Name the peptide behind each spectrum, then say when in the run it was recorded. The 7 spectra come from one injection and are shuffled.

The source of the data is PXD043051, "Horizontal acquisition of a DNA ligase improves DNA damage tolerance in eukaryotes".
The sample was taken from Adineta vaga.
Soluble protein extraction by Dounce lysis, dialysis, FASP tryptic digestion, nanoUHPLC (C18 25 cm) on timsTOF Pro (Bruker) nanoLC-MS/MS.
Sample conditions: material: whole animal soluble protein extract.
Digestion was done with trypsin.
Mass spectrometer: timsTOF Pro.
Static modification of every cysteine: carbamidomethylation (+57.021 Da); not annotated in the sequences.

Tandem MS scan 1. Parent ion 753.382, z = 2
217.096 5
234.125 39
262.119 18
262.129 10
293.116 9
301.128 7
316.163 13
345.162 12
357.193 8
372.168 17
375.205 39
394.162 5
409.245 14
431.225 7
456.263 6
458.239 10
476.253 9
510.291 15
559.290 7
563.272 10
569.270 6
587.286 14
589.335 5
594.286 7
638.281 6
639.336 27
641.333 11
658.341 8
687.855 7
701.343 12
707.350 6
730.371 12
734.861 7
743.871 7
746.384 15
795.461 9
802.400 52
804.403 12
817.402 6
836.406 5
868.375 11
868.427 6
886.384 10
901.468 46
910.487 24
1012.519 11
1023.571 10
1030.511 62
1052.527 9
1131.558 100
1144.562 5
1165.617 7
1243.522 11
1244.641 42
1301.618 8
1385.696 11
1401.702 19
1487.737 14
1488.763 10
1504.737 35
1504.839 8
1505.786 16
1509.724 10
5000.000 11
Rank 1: NFLTEVYETYVK
Posterior probability: 99%
Runners-up: none close
Annotated peaks: y9 = 1131.56, y8 = 1030.51, y6 = 802.40, y7 = 901.47, y10 = 1244.64, b3 = 375.21, a2 = 234.13, y5 = 639.34, b2 = 262.12, y4 = 510.29, y3 = 409.25, b5-H2O = 587.29, b4-H2O = 458.24, int. YE = 293.12, b4 = 476.25, b3-H2O = 357.19, int. YET = 394.16
Elution time: 84.3 minutes

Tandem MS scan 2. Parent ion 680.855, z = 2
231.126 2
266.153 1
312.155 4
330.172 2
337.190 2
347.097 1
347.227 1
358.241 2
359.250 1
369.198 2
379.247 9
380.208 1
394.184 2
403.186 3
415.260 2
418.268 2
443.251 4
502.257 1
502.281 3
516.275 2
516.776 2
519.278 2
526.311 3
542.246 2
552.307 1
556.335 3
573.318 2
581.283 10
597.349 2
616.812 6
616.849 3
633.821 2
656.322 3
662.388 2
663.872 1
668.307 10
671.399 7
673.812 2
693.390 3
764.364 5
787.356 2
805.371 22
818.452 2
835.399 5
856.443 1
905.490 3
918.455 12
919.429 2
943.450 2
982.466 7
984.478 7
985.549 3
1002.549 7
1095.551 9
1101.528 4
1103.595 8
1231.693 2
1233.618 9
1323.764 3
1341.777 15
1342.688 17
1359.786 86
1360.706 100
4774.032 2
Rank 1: ESLIIHSPDGHR
Posterior probability: 99%
Runners-up: none close
Annotated peaks: precursor = 1360.71, y7 = 805.37, y8 = 918.46, y6 = 668.31, y5 = 581.28, b3-H2O = 312.16, b4 = 443.25, y7++ = 403.19, b5 = 556.34, b6 = 693.39, b3 = 330.17, y7-H2O = 787.36, y9++ iso1 = 516.78, y7-H2O++ = 394.18, y9++ = 516.28, y3 = 369.20
Elution time: 19.1 minutes

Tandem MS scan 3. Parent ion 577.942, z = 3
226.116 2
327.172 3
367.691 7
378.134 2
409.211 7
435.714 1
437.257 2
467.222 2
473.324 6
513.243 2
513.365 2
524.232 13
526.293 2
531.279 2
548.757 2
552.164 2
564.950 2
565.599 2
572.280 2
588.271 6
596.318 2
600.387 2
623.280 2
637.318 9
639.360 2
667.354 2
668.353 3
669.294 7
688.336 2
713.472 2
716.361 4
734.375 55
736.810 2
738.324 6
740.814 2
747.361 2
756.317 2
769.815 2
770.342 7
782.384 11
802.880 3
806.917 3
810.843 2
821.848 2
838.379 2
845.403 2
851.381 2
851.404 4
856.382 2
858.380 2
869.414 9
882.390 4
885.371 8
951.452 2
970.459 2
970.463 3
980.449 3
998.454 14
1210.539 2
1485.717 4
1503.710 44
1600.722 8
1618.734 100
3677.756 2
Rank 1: IDGRPGADSEPLDFDK
Posterior probability: 99%
Runners-up: none close
Annotated peaks: y15 = 1618.73, y6 = 734.38, y14 = 1503.71, b10 = 998.45, y4 = 524.23, b8 = 782.38, y5 = 637.32, b9 = 869.41, y15-H2O = 1600.72, y3 = 409.21, y6++ = 367.69, y11-H2O++ = 588.27, b9-H2O = 851.40, y14-H2O = 1485.72, y6-H2O = 716.36, b10-H2O = 980.45, a10 = 970.46, y7-H2O = 845.40, b7 = 667.35, b6 = 596.32, a7 = 639.36, y8-NH3++ = 467.22
Elution time: 40.3 minutes

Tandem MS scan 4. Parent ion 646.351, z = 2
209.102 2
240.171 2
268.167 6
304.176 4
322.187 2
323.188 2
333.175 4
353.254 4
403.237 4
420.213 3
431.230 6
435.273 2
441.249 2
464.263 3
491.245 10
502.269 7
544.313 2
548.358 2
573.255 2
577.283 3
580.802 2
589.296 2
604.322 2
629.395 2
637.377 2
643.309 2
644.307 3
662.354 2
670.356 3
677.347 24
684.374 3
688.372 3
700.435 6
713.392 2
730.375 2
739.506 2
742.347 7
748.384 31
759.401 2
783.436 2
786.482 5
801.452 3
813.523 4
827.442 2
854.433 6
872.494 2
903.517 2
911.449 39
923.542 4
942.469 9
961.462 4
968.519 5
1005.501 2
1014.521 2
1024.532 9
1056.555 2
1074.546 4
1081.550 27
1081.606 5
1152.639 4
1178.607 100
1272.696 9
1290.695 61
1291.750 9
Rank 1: IPGLYASVASDAK
Posterior probability: 99%
Runners-up: none close
Annotated peaks: y12 = 1178.61, y9 = 911.45, y8 = 748.38, y11 = 1081.55, y7 = 677.35, y5 = 491.25, y10 = 1024.53, int. PGLYA = 502.27, b3 = 268.17, int. PGLY = 431.23, b11 = 1074.55, y3 = 333.18, b8 = 801.45, y4 = 420.21, b7-H2O = 684.37, b5 = 544.31, b8-H2O = 783.44, y12-H2O++ = 580.80, a3 = 240.17, int. PGLYAS = 589.30, y8-H2O = 730.38, b9 = 872.49
Elution time: 45.7 minutes

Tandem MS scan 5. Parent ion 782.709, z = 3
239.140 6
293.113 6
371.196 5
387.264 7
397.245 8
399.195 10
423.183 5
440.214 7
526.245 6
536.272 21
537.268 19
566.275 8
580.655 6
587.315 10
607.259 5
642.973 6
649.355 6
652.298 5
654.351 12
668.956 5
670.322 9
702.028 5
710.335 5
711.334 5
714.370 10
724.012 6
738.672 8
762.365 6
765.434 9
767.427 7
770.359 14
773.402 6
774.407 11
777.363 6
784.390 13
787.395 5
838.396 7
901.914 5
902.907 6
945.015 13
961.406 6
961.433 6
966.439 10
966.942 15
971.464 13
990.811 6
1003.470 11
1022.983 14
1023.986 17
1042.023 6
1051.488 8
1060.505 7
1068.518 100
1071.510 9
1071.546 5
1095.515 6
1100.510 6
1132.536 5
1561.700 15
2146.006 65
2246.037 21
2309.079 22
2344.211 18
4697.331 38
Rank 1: VTTIEQLCDAFPNLDMVDHK
Posterior probability: 99%
Runners-up: none close
Annotated peaks: y9 = 1068.52, y18 = 2146.01, y16++ iso1 = 966.94, y17++ = 1022.98, y8 = 971.46, b6-H2O = 654.35, y16++ = 966.44, int. PNLDMV = 670.32, b4-H2O = 397.25, y9-NH3 = 1051.49, int. PNLD = 440.21, b9 = 1060.51, b7-H2O = 767.43, b19++ = 1100.51, y9-NH3++ = 526.25, y15++ = 901.91, int. IEQ = 371.20
Elution time: 81.4 minutes

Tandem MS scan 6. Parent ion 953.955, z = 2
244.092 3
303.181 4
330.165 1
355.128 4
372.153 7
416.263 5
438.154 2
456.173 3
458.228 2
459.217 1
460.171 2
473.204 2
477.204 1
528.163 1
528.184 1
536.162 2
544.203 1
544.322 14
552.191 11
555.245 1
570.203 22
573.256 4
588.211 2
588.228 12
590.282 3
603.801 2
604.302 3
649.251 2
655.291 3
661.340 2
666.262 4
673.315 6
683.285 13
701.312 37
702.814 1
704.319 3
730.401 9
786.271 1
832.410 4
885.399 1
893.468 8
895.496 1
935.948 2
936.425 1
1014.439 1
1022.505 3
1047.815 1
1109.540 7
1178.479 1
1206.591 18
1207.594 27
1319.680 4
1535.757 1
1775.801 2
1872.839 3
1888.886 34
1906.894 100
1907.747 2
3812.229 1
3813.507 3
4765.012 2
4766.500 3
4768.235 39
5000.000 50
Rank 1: QDQTDLPSEYWQIQR
Posterior probability: 99%
Runners-up: none close
Annotated peaks: precursor = 1906.89, b6 = 701.31, y9 iso1 = 1207.59, y9 = 1206.59, y4 = 544.32, b5 = 588.23, y5 = 730.40, y6 = 893.47, y8 = 1109.54, b3 = 372.15, a6 = 673.32, y3 = 416.26, y10 = 1319.68, y13++ = 832.41, b3-NH3 = 355.13, y2 = 303.18, y7 = 1022.51, b2 = 244.09, b4-NH3 = 456.17, y9++ iso1 = 604.30, int. DQTD = 460.17, y9++ = 603.80, b4 = 473.20, int. QTDL = 458.23, b9 = 1014.44, b8 = 885.40, int. TDL = 330.17, y12 = 1535.76
Elution time: 61.2 minutes

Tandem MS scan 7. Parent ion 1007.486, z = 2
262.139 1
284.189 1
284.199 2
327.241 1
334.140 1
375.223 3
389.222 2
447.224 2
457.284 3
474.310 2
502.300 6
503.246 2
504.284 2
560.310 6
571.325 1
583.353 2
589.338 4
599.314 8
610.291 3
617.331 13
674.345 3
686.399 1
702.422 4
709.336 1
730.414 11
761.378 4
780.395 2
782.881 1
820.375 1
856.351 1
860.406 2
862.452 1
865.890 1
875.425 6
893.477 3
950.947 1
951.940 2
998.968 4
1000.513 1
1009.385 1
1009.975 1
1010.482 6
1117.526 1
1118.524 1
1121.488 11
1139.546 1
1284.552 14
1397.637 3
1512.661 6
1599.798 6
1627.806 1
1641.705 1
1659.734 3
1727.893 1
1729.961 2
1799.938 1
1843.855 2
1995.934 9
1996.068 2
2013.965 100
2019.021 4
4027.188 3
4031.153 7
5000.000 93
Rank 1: LGLAFDIYDMNSNGQIDK
Posterior probability: 99%
Runners-up: none close
Annotated peaks: precursor = 2013.97, y11 = 1284.55, b6 = 617.33, y10 = 1121.49, b7 = 730.41, b6-H2O = 599.31, b5 = 502.30, y5 = 560.31, y13 = 1512.66, y8 = 875.43, a7 = 702.42, a6 = 589.34, precursor-NH3++ = 998.97, y7 = 761.38, y14 = 1659.73, y6 = 674.35, b8 = 893.48, y12 = 1397.64, y3 = 375.22, y16 = 1843.86, a5 = 474.31, b3 = 284.20, int. LAFD = 447.22, y2 = 262.14, y15++ = 865.89, b10 = 1139.55, int. AFD = 334.14, y17++ = 950.95, y14-H2O = 1641.71
Elution time: 80.6 minutes